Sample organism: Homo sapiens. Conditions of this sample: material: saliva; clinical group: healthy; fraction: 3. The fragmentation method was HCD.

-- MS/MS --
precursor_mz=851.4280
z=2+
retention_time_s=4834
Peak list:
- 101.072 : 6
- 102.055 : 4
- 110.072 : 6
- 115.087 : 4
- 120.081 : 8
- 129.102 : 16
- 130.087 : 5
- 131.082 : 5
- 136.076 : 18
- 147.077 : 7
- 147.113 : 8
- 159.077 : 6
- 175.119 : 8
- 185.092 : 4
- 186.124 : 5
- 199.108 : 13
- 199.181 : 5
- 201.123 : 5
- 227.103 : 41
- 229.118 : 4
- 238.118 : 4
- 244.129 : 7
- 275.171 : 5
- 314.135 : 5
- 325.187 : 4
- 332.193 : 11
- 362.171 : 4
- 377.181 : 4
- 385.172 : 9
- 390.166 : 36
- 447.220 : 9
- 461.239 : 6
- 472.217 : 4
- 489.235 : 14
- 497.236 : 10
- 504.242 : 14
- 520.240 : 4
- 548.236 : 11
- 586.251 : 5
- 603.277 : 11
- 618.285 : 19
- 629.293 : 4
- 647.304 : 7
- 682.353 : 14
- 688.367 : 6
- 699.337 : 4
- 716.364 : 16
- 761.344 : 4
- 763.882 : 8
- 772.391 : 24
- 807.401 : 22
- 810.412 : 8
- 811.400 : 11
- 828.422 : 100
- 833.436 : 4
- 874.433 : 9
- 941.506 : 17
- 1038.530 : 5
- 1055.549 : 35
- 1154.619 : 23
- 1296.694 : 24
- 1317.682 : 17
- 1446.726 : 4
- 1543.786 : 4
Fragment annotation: imm. Q = 101.072, imm. E = 102.055, a2 = 131.082, imm. Y = 136.076, y1 = 147.077, b2 = 159.077, internal SP = 185.092, internal GK = 186.124, internal PE-CO = 199.108, internal PE = 227.103, b3-H2O = 238.118, y2 = 275.171, internal SPE = 314.135, internal NLP = 325.187, y3 = 332.193, internal YVN = 377.181, b4 = 385.172, internal PEY = 390.166, y4 = 447.220, internal PEYV = 489.235, internal PINGN[Deamidated] = 497.236, y5 = 504.242, a5 = 520.240, b5 = 548.236, internal PEYVN = 603.277, y6 = 618.285, b6-H2O = 629.293, b6 = 647.304, internal PEYVNL = 716.364, b7 = 761.344, y14-NH3 2+ = 763.882, y14 2+ = 772.391, y15-NH3 2+ = 807.401, y8-NH3 = 811.400, y8 = 828.422, b8 = 874.433, y9 = 941.506, y10-NH3 = 1038.530, y10 = 1055.549, y11 = 1154.619, y12 = 1317.682, y13 = 1446.726, y14 = 1543.786
Hits:
1) ASPEYVNLPINGN[Deamidated]GKQ, 0.99
Modifications: deamidation on N13
Formula: C74H116N20O26
Organism: Homo sapiens
Order taken from the database: A1-S2, P9-I10